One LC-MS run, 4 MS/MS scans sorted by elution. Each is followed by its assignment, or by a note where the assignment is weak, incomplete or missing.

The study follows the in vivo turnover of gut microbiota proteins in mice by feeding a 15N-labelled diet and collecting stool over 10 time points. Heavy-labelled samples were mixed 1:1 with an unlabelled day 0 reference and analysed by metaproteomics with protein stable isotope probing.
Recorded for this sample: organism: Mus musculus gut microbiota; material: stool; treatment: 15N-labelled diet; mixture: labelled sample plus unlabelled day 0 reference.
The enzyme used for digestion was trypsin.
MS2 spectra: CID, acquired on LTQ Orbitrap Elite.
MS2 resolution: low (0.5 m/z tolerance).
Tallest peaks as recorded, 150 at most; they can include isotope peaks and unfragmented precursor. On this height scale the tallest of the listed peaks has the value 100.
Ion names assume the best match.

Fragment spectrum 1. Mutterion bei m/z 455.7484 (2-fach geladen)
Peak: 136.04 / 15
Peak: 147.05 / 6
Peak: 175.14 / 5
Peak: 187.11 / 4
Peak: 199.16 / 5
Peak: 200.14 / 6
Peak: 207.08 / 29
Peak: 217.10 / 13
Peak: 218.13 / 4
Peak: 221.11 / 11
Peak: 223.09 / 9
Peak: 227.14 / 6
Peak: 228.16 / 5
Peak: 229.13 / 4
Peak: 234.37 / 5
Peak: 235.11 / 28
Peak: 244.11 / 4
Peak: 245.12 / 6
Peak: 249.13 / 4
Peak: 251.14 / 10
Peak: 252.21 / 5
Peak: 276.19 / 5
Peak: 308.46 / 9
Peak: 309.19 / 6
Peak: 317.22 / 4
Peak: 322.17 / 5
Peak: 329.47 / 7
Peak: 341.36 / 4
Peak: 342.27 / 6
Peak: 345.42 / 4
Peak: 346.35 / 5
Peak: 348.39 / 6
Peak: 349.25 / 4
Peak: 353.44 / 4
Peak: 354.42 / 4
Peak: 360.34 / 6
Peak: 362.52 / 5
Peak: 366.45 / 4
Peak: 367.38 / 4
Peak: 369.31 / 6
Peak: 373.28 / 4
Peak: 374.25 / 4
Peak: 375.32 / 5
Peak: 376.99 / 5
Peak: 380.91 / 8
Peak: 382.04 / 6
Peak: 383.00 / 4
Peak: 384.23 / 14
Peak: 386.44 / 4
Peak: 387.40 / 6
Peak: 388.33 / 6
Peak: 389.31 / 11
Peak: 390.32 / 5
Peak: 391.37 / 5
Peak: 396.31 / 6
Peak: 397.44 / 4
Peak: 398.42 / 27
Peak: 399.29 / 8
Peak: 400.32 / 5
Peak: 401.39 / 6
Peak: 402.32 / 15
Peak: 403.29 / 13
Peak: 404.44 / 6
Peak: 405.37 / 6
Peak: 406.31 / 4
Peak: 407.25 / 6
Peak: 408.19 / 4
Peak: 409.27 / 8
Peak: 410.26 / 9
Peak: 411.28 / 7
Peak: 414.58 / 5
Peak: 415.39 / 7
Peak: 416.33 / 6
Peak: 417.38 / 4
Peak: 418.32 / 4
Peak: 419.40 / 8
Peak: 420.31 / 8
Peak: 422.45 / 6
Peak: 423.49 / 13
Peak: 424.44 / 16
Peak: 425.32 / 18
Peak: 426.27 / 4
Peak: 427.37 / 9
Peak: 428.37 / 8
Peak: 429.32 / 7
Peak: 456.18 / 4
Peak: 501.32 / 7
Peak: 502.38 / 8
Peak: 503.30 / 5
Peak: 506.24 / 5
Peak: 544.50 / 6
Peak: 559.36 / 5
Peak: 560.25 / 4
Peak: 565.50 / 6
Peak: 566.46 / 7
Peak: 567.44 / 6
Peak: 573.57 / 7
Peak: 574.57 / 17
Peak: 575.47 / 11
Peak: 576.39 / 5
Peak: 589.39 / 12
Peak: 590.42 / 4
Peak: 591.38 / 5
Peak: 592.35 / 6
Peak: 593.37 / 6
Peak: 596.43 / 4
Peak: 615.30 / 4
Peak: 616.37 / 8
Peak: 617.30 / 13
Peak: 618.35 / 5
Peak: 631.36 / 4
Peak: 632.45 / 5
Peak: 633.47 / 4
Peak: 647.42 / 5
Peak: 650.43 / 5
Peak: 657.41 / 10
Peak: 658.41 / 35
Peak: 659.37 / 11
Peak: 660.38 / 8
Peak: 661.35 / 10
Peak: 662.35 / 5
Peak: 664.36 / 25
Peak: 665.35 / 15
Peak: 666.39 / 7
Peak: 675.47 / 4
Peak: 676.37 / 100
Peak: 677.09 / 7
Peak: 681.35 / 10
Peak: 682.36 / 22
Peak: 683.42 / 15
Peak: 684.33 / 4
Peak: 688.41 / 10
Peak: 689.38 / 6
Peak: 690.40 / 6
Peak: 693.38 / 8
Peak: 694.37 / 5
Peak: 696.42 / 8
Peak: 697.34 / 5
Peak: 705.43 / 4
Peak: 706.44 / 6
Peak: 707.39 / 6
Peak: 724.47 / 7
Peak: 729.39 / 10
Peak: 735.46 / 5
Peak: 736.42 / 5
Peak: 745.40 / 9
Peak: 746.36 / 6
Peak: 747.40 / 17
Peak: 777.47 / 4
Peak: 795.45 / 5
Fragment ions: -
Proposed peptide: unassigned

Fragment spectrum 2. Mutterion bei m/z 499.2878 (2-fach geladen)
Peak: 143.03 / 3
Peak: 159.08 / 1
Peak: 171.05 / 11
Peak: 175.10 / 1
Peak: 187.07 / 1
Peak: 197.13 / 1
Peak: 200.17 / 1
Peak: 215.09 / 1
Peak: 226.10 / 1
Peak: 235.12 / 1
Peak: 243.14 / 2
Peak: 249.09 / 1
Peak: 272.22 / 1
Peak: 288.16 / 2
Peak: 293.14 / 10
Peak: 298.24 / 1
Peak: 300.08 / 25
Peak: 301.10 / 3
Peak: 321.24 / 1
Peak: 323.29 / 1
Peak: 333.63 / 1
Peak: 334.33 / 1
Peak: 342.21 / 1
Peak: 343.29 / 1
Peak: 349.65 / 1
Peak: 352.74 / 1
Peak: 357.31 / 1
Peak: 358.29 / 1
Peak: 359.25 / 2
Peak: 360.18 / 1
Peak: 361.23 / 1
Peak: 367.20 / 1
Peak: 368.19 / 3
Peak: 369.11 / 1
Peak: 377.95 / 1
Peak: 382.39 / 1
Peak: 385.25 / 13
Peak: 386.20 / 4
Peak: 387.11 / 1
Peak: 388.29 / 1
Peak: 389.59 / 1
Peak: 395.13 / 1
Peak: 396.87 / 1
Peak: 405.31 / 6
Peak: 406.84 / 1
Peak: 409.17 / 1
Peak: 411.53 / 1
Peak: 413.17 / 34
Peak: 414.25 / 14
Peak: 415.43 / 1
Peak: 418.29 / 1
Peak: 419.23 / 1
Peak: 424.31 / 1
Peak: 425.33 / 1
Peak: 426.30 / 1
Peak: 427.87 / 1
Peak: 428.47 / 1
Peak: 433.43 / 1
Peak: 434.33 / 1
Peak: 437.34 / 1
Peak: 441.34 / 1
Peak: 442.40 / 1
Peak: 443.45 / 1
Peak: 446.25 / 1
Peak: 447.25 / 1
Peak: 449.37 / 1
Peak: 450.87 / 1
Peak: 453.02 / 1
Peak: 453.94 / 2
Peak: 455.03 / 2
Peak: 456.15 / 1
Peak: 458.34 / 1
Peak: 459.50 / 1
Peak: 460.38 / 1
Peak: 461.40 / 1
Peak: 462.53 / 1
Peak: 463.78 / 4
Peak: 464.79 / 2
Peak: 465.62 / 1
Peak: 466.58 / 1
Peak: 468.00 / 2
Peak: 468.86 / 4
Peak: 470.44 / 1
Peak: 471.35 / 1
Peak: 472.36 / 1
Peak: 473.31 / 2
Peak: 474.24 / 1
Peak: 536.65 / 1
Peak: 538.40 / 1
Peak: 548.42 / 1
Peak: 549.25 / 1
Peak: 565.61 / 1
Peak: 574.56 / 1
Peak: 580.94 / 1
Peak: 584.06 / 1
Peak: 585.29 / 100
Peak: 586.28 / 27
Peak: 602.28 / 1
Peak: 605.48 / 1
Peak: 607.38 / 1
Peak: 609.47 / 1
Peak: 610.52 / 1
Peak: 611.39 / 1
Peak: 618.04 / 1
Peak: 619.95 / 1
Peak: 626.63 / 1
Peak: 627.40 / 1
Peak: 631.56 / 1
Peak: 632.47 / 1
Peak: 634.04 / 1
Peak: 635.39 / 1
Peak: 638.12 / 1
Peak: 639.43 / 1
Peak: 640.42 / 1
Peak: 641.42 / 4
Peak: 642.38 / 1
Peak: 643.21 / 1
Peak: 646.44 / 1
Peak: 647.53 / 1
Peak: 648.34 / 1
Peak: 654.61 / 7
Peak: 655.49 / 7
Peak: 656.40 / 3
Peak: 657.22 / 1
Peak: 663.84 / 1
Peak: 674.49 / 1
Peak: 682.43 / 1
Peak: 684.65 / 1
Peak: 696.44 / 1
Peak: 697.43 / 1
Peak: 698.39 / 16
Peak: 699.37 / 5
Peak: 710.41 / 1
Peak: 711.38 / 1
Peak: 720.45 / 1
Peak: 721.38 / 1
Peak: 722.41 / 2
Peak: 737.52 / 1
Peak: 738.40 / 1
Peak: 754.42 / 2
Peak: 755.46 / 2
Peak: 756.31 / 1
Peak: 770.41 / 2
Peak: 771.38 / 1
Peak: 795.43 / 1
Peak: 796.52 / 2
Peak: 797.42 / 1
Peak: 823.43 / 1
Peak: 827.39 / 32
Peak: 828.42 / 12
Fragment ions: y5 (585.29) | y5²⁺ (293.14) | y6 +I (698.39) | y7 +E (827.39) | y8²⁺ +V (463.78) | b2 +AV (171.05) | b3 +E (300.08) | b4 +I (413.17) | y7-H2O²⁺ (405.31) | a2 (143.03) | a4 (385.25) | y5 iso1 (586.28) | y6 iso1 (699.37) | y7 iso1 (828.42)
Proposed peptide: AVEIPEAIR (0.95)
Intensity explained: 64%
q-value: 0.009

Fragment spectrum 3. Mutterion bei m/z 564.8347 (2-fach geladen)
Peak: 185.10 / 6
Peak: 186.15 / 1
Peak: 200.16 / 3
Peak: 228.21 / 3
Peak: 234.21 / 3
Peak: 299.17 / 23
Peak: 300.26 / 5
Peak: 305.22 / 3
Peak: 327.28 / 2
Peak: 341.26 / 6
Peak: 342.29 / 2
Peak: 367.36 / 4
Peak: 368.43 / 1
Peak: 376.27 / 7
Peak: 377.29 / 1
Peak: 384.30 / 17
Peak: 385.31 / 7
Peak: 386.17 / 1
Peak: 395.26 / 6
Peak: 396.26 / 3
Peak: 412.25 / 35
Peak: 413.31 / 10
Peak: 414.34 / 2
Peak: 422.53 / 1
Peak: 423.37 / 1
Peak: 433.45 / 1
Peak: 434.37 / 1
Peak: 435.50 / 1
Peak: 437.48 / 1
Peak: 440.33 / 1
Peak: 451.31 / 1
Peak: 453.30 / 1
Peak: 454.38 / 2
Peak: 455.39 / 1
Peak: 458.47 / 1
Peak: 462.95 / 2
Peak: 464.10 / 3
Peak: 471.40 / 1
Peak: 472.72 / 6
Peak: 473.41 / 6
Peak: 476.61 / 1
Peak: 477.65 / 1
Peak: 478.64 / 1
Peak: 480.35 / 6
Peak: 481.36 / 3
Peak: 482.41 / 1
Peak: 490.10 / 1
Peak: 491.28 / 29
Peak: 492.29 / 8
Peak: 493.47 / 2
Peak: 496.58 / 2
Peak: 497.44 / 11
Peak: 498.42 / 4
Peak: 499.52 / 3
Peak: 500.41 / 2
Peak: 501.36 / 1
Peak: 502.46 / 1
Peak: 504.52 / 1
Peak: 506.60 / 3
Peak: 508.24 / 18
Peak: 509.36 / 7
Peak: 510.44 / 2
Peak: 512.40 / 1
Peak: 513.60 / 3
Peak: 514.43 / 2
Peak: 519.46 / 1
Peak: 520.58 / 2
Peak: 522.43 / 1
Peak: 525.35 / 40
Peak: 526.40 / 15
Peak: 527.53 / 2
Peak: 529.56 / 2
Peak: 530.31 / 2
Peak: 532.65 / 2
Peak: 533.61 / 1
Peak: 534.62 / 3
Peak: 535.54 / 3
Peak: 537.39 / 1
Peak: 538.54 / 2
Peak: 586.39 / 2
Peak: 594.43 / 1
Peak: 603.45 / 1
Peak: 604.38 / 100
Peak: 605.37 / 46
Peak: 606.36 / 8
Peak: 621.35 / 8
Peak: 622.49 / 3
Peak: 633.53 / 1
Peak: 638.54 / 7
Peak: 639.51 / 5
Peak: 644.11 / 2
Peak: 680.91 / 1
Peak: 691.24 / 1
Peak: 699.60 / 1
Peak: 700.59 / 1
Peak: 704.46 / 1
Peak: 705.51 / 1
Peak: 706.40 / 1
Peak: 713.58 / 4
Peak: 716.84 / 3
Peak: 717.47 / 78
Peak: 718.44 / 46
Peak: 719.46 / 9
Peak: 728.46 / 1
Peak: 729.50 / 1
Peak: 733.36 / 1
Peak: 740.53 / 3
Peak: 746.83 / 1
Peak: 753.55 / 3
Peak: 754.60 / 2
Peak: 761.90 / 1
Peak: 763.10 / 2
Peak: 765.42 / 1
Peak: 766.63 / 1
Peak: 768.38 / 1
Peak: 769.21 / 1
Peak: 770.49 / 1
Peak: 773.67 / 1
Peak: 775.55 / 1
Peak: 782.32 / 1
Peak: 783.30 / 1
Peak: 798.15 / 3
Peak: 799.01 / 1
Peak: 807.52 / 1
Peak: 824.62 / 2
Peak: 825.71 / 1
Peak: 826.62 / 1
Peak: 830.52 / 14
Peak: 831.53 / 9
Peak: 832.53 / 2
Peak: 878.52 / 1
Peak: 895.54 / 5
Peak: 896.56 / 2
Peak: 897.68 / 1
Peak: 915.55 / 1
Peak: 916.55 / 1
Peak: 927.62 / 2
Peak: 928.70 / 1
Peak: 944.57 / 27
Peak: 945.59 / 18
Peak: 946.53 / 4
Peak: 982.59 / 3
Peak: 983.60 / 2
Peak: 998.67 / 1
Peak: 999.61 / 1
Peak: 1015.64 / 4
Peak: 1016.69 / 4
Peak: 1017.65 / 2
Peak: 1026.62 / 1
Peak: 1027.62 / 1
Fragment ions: y3 +DNK (376.27) | y4 +D (491.28) | y5 +I (604.38) | y6 +I (717.47) | y7 +L (830.52) | b3 +GKI (299.17) | b4 +L (412.25) | b5 +I (525.35) | b6 +I (638.54) | b7 +D (753.55) | b9 +DN (982.59) | b4-NH3 (395.26) | a4 (384.30) | a5 (497.44) | y3 iso1 (377.29) | b4 iso1 (413.31) | y4 iso1 (492.29) | b5 iso1 (526.40) | y5 iso1 (605.37) | y6 iso1 (718.44) | y7 iso1 (831.53) | b9 iso1 (983.60)
Proposed peptide: GKILIIDDNK (0.95)
Intensity explained: 60%
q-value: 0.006

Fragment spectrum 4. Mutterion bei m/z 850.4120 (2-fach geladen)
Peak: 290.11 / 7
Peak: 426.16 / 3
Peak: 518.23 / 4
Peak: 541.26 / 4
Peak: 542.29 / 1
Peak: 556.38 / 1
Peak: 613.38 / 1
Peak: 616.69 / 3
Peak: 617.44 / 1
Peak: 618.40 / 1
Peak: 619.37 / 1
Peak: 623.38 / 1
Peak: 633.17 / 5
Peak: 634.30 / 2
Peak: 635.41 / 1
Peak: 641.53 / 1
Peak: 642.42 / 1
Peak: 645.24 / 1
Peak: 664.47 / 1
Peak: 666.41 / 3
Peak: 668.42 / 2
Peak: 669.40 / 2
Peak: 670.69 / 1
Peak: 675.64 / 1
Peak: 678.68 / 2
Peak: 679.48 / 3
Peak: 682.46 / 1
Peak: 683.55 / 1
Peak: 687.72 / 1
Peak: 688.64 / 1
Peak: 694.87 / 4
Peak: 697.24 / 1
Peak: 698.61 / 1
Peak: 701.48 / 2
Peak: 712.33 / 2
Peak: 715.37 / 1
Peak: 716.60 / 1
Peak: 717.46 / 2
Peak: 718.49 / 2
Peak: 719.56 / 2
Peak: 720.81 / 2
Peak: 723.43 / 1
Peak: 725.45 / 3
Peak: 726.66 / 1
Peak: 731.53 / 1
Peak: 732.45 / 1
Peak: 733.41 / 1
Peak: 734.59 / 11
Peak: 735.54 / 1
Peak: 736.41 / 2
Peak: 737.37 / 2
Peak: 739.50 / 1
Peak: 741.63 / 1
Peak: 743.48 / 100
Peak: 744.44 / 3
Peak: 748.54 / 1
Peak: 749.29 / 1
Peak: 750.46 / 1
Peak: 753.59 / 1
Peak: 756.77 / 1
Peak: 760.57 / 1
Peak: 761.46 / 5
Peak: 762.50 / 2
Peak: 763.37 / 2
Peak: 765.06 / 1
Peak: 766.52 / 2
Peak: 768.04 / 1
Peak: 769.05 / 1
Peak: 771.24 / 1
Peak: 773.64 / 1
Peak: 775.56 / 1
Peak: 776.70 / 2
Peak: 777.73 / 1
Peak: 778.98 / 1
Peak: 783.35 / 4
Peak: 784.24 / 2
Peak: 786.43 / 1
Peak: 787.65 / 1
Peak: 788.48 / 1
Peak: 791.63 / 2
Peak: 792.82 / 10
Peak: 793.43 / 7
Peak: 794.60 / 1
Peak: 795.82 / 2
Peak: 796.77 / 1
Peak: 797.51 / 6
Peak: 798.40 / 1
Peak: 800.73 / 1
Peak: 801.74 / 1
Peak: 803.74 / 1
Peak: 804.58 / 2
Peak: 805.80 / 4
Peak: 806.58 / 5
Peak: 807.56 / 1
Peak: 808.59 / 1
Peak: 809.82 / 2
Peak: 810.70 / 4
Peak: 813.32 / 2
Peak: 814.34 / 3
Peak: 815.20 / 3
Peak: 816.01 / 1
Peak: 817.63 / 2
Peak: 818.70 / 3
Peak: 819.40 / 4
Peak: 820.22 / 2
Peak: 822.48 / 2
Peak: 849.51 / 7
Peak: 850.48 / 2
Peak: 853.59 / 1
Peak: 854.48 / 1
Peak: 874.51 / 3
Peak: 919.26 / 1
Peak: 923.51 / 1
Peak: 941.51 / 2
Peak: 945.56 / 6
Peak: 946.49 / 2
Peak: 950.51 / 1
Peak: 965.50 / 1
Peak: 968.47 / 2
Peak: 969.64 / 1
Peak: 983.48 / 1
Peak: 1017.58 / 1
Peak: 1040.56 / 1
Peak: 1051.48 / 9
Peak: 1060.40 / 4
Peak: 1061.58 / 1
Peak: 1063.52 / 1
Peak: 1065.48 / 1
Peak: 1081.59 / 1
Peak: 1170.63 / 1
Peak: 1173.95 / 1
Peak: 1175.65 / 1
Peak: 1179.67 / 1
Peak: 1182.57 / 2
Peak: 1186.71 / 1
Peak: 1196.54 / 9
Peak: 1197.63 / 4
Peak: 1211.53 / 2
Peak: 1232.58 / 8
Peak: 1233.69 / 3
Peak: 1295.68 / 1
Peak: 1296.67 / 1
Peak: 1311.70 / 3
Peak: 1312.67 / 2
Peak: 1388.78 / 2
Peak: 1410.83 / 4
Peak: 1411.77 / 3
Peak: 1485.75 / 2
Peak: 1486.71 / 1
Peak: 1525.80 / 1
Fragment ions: y2 +DR (290.11) | y4 +LD (518.23) | y5 +D (633.17) | y6 +K (761.46) | y7 +L (874.51) | y8 +A (945.56) | y9 +D (1060.40) | y11 +GD (1232.58) | y12²⁺ +V (666.41) | y13²⁺ +G (694.87) | y14 +P (1485.75) | y14²⁺ (743.48) | y15²⁺ +V (792.82) | b14 (1410.83) | y14-H2O²⁺ (734.59) | y5 iso1 (634.30) | y6 iso1 (762.50) | y8 iso1 (946.49) | y9 iso1 (1061.58) | y11 iso1 (1233.69) | b14 iso1 (1411.77) | y14 iso1 (1486.71)
Proposed peptide: DVPGVGDDALKDLDDR (0.99)
Intensity explained: 45%
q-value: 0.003